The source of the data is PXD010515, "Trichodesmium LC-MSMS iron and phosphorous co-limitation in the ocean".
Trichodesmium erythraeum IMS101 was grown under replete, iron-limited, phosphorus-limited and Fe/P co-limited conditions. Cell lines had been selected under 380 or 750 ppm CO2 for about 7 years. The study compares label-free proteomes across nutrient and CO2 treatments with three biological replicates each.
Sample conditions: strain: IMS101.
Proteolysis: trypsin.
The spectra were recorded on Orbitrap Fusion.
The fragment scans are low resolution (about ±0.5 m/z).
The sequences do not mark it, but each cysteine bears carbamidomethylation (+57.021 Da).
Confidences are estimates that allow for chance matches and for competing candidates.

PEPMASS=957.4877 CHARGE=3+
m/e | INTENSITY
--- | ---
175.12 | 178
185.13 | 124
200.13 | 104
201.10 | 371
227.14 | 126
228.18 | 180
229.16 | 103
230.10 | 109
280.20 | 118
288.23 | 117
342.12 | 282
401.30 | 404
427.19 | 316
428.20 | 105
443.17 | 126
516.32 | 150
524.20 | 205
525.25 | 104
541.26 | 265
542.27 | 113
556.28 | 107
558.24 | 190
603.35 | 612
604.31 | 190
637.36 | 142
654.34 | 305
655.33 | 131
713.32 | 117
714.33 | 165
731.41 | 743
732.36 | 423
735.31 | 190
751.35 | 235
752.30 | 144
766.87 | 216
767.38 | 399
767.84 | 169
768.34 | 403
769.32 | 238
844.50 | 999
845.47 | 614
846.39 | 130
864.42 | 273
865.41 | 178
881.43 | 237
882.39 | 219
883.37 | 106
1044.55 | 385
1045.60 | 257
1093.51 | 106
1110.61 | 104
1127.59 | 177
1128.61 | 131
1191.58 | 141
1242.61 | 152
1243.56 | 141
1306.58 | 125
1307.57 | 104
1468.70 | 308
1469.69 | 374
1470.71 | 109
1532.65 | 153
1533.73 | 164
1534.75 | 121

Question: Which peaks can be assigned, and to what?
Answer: 175.12 y1 | 288.23 y2 | 401.30 y3 | 516.32 y4 | 603.35 y5 | 731.41 y6 | 844.50 y7 | 1044.55 y9 | 1191.58 y10 | 1306.58 y11 | 1532.65 y13 | 767.38 y13^2 | 881.43 y15^2 | 713.32 y6-H2O | 637.36 b6-H2O | 751.35 b7-H2O | 864.42 b8-H2O | 201.10 a2 | 604.31 y5 M+1 | 732.36 y6 M+1 | 845.47 y7 M+1 | 1045.60 y9 M+1 | 1307.57 y11 M+1 | 1533.73 y13 M+1

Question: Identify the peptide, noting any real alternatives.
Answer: {"EVPSLENLNIQTPEDM[+15.9949]SLLQSDLLR": 0.90, "EVPSELNLNIQTPEDM[+15.9949]SLLQSDLLR": 0.05}
The peaks leave doubt about the order of one residue pair.

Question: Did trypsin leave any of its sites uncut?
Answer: None present.

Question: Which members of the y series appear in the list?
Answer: y1, y2, y3, y4, y5, y6, y7, y9, y10, y11, y13 and y15.

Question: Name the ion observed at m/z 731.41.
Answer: m/z: 731.41 | Ion: y6 | Description: the last 6 residues (QSDLLR), charge 1+

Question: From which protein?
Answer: Vesicle-fusing ATPase (Tery_2337, Q112L7), residues 327 to 351.